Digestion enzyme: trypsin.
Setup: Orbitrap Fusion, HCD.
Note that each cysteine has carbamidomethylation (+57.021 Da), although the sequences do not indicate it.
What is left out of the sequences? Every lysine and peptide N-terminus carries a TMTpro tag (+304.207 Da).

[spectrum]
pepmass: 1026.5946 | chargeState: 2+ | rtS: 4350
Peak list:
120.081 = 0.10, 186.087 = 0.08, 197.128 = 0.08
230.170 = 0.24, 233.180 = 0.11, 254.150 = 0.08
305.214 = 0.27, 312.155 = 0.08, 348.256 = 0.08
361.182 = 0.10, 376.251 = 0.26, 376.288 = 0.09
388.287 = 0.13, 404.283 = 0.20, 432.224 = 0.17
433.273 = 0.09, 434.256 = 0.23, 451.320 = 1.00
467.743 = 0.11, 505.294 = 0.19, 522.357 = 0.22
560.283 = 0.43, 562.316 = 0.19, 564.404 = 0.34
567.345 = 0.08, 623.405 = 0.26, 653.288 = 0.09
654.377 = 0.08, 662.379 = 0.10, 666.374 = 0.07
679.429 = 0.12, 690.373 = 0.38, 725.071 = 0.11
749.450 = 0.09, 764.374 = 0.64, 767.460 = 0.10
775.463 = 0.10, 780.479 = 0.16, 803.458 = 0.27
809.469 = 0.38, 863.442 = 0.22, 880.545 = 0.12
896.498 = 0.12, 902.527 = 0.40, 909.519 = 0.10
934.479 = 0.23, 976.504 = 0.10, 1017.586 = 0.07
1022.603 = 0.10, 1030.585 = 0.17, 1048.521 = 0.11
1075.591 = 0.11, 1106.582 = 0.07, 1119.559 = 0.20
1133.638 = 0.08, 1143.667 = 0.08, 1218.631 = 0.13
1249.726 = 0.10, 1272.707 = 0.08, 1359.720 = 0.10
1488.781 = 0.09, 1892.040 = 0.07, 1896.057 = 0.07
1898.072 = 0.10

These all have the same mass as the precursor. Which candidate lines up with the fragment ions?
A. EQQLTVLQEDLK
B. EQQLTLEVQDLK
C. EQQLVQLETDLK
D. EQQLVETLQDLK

C = EQQLVQLETDLK. Ion matches (b and y): 9 for A, 10 for B, 16 for C and 10 for D.

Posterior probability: 99%
Assigned peaks: tag ion at 305.214 | b(1) at 434.256 | y(1) at 451.320 | b(2) at 562.316 | y(2) at 564.404 | a(3) at 662.379 | y(3) at 679.429 | b(3) at 690.373 | a(4) at 775.463 | y(4) at 780.479 | b(4) at 803.458 | b(5) at 902.527 | y(5) at 909.519 | parent-H2O++ at 1017.586 | y(6) at 1022.603 | b(6) at 1030.585 | y(7)-NH3 at 1133.638 | b(7) at 1143.667 | y(8) at 1249.726 | b(8) at 1272.707 | b(10) at 1488.781